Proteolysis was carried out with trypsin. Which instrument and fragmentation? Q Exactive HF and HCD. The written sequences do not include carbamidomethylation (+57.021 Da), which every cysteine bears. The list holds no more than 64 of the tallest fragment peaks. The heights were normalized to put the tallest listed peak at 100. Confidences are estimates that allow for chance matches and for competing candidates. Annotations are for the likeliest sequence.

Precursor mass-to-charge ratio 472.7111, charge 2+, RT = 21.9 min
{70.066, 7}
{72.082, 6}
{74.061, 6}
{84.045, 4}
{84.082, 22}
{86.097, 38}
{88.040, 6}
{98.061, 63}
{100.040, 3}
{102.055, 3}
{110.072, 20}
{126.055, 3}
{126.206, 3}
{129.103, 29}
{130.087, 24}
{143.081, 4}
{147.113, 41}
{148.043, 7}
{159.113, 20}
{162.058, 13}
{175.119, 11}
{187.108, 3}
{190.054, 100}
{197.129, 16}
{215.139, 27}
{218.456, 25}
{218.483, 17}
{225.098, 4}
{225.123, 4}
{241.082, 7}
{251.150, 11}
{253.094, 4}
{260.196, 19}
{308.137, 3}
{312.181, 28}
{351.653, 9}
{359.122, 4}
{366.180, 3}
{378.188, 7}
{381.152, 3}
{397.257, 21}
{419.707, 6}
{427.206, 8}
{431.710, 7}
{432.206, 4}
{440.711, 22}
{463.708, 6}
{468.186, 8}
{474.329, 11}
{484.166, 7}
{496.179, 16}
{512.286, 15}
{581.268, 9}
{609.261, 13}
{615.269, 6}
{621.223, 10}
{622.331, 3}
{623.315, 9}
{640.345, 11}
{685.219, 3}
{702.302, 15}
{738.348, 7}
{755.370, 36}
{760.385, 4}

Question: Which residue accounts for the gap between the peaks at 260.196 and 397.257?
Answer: The gap comes to 137.061. The residue that fits is histidine (H), residue mass 137.059.

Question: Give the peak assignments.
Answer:
147.113	y1
260.196	y2
397.257	y3
512.286	y4
640.345	y5
755.370	y6
378.188	y6^2
190.054	b1
685.219	b5
129.103	y1-H2O
130.087	y1-NH3
622.331	y5-H2O
623.315	y5-NH3
738.348	y6-NH3
241.082	b2-CH4SO
484.166	b4-CH4SO
162.058	a1
440.711	prec-CH4SO^2
463.708	prec-H2O^2
225.098	DH-CO internal
251.150	HL internal
253.094	DH internal
359.122	DQD internal
366.180	DHL internal
381.152	QDH internal
496.179	DQDH internal
84.045	imm. Q-NH3
84.082	imm. K-NH3
86.097	imm. L/I
88.040	imm. D
110.072	imm. H

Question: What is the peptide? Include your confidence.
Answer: (ac)-M(ox)DQDHLK [0.99]

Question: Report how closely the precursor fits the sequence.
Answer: From the calculated m/z, 472.7107, an error of +0.8 ppm follows.